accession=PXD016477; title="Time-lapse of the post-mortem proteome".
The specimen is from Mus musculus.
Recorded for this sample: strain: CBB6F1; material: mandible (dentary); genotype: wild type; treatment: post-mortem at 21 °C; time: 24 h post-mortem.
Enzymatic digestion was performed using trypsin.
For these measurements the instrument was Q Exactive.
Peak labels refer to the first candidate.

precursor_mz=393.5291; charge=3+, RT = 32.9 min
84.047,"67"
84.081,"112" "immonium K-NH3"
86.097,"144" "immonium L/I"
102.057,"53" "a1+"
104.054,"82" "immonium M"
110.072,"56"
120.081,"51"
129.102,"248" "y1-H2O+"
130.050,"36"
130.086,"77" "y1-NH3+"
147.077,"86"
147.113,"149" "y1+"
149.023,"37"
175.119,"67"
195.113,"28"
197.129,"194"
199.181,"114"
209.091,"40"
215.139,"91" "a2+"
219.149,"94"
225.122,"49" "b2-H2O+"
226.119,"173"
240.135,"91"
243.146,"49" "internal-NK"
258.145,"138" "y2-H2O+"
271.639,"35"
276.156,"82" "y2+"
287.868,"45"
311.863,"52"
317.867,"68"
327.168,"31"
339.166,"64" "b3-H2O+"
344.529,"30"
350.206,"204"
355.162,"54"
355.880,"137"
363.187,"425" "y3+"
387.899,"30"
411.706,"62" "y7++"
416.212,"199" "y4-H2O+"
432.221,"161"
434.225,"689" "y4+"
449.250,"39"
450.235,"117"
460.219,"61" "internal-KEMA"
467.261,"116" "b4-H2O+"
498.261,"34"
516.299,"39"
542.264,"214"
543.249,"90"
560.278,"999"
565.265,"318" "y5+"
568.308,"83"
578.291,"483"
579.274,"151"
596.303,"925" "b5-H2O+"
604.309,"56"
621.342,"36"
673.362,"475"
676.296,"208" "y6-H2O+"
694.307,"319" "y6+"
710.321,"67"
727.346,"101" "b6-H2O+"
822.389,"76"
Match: ELNKEMASEK [0.99]
Mods: none | Elemental formula: C48H83N13O19S | Error: +0.5 ppm | Share of listed intensity explained: 49% | Bond coverage: 7 of 9 | Order taken from the database: E1-N3